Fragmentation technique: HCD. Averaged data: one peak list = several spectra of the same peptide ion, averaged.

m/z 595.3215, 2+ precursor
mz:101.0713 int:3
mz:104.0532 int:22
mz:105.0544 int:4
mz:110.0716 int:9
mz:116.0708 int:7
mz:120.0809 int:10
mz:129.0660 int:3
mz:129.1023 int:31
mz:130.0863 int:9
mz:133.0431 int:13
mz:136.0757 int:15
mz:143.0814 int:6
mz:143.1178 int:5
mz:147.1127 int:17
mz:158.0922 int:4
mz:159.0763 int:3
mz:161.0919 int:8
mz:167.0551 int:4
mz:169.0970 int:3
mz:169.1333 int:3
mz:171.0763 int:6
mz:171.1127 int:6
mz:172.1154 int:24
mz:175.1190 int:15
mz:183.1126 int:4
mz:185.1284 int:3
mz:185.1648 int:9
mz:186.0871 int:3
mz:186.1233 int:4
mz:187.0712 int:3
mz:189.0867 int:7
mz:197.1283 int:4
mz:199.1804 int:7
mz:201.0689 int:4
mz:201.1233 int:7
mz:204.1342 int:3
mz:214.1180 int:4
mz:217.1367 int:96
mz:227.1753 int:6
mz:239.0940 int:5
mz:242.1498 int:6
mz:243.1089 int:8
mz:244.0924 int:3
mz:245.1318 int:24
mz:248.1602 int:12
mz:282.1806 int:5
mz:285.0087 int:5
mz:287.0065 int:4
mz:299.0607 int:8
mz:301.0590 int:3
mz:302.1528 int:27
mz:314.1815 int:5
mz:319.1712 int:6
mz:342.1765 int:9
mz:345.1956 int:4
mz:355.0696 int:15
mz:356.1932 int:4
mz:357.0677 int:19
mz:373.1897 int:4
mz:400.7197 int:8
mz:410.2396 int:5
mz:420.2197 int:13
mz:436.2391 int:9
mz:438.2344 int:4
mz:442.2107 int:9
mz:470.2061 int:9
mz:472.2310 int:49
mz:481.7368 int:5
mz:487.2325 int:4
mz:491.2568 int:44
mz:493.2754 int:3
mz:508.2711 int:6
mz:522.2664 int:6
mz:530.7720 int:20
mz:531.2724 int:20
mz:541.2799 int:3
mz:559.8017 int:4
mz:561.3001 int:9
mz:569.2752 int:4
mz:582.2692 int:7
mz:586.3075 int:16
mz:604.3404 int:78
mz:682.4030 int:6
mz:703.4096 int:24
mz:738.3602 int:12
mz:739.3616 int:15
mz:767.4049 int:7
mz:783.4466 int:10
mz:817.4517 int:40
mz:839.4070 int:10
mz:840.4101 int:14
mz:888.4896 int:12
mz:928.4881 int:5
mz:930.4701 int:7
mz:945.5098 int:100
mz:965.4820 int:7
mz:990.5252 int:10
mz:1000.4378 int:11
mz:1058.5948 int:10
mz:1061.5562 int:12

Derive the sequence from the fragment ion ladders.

In neutral form, the 2+ precursor at m/z 595.3215 has a mass of 1188.628 Da.

y ions in order from the C-terminus, measured from water plus a proton (19.018):
y1 175.1190: +156.1012 = R
y3 319.1712: +144.0522 = perhaps G + S (order unknown)
y4 420.2197: +101.0485 = T
y5 491.2568: +71.0371 = A
y6 604.3404: +113.0836 = L/I
y7 703.4096: +99.0692 = V
y8 817.4517: +114.0421 = N
y9 888.4896: +71.0379 = A
y10 945.5098: +57.0202 = G
y11 1058.5948: +113.0850 = L/I
Taking the last y ion from MH+ leaves 131.04 = M

b series from the N-terminal end, starting value H+ (1.007):
b2 245.1318: +244.1245 = perhaps F + P, or L/I + M (order unknown)
b3 302.1528: +57.0210 = G
b4 373.1897: +71.0369 = A
b5 487.2325: +114.0428 = N

Partial sequence: MLGANVLAT<gap 144.0522>R. Leu and Ile weigh the same, so both are written L.

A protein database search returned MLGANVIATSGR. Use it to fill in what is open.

The gap of 144.0522 is SG, calculated 144.053.
The peptide's calculated mass is 1188.628 Da.

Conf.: 99%
Matched peaks:
101.0713  int(GA-CO)
104.0532  M immonium
105.0544  M immonium isotope
129.0660  int(GA)
143.1178  int(LG-CO)
158.0922  y1-NH3+
161.0919  int(TS-CO)
171.0763  int(TS-H2O)
171.1127  int(LG)
175.1190  y1+
185.1284  int(IA)
186.0871  int(AN)
186.1233  int(NV-CO)
189.0867  int(TS)
214.1180  int(NV)
217.1367  a2+
242.1498  int(LGA)
243.1089  int(GAN)
245.1318  b2+
302.1528  b3+
319.1712  y3+
342.1765  int(GANV)
345.1956  a4+
356.1932  int(LGAN)
373.1897  b4+
400.7197  y8-NH3++
420.2197  y4+
436.2391  y9-NH3++
470.2061  b5-NH3+
487.2325  b5+
491.2568  y5+
569.2752  b6-NH3+
604.3404  y6+
703.4096  y7+
817.4517  y8+
888.4896  y9+
928.4881  y10-NH3+
945.5098  y10+
1058.5948  y11+